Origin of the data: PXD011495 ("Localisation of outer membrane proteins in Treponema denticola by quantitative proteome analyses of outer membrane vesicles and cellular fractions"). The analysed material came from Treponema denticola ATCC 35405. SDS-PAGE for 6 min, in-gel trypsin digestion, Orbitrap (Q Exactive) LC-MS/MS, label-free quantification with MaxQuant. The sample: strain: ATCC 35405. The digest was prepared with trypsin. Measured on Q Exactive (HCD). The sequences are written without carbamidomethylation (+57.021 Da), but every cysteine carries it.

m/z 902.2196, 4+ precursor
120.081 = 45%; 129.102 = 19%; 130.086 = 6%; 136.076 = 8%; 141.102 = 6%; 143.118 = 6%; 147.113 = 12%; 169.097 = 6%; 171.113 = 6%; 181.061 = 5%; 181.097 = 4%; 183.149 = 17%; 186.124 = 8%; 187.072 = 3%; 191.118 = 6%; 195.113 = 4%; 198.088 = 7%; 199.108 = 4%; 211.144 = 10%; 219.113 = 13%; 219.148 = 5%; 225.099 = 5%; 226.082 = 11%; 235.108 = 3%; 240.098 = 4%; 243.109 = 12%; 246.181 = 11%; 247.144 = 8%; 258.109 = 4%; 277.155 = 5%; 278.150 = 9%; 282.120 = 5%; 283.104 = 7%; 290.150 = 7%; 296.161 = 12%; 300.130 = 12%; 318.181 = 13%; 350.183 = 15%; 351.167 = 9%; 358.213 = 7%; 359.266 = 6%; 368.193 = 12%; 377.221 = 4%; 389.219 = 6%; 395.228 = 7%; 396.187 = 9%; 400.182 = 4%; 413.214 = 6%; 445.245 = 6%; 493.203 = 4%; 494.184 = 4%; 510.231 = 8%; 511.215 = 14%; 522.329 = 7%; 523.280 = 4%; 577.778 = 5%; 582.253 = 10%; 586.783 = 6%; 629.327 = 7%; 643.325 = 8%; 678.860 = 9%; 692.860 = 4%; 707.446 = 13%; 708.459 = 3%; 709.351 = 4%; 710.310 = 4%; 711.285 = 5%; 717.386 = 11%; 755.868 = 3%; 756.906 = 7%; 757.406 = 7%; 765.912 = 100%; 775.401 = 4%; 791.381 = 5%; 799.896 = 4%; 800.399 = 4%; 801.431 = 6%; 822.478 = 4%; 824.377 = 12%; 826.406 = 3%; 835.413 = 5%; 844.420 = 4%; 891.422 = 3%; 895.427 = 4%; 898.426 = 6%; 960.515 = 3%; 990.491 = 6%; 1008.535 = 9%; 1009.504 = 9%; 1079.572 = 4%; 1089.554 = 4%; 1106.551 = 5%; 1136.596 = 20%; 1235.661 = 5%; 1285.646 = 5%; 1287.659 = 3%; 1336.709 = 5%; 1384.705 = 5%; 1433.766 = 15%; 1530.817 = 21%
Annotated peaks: Imm-F 120.081; y1-H2O 129.102; y1-NH3 130.086; Imm-Y 136.076; int. AP-CO 141.102; int. GI-CO 143.118; y1 147.113; int. AP 169.097; int. GI 171.113; int. PT-H2O 181.097; int. PI-CO 183.149; int. GK 186.124; int. DA 187.072; int. FA-CO 191.118; int. PP 195.113; int. PT 199.108; int. PI 211.144; int. FA 219.113; int. VF-CO 219.148; b2-H2O 225.099; b2-NH3 226.082; int. FS 235.108; int. AEG-H2O 240.098; b2 243.109; y2 246.181; int. VF 247.144; int. AEG 258.109; int. YL 277.155; int. PPT-H2O 278.150; b3-H2O 282.120; b3-NH3 283.104; int. FAA 290.150; int. PPT 296.161; b3 300.130; int. AVF 318.181; int. PIF 358.213; y3 359.266; int. AAVF 389.219; int. PPTV 395.228; b4-NH3 396.187; int. NGID 400.182; b4 413.214; int. PIFS 445.245; b5-H2O 510.231; b5-NH3 511.215; y4 522.329; b6-NH3 582.253; y6 707.446; b7-H2O 710.310; y14 2+ 717.386; y15-H2O 2+ 756.906; y15-NH3 2+ 757.406; y15 2+ 765.912; b16-H2O 2+ 799.896; b16-H2O 2+ M+1 800.399; y16 2+ 801.431; y7 822.478; b17-H2O 2+ 835.413; b17 2+ 844.420; b9-H2O 895.427; y9 1008.535; y10 1079.572; b11-NH3 1106.551; y11 1136.596; y12 1235.661; y13 1336.709; y14 1433.766; y15 1530.817
Likeliest peptide: QNGIDAEGKPIFSSTAAVFAAPPTVGAGEDGKYLVK
Assignment confidence: 0.99
Other possibilities: -
Calculated mass: 3604.8413 Da
Precursor mass error: +2.2 ppm
Intensity explained: 78%
Cleavages seen: 18 of 35
Protein match: Major outer sheath protein (TDE_0405, F7IWF6)
Measured neutral mass: 3604.849 Da